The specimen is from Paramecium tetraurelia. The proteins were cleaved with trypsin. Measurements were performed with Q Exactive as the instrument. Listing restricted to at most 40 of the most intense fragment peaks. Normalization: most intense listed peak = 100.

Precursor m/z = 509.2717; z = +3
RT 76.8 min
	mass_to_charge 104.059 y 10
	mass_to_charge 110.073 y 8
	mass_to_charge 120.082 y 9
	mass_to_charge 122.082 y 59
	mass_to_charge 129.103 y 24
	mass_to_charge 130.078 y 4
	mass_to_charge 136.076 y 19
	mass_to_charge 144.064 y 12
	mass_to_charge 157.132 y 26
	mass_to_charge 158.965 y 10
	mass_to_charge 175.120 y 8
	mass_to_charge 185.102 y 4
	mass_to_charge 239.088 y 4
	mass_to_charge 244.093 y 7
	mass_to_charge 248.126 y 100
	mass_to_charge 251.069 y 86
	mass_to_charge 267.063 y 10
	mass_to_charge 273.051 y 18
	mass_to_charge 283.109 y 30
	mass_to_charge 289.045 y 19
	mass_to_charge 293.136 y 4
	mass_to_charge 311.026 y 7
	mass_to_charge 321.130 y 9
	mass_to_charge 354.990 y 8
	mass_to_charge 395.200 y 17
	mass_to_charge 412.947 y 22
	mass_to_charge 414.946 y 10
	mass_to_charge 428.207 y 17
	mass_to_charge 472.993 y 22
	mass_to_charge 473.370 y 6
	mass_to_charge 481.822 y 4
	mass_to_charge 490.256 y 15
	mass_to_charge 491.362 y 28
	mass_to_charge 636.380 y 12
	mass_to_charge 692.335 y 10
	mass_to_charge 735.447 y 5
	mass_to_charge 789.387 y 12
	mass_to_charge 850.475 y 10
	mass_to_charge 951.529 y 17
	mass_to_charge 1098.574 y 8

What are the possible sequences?
ALNEFTDVYGIKR
Match probability: 99%

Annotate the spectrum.
120.082 = F immonium, 136.076 = Y immonium, 157.132 = a2, 175.120 = y1, 428.207 = b4, 636.380 = y5, 735.447 = y6, 850.475 = y7, 951.529 = y8, 1098.574 = y9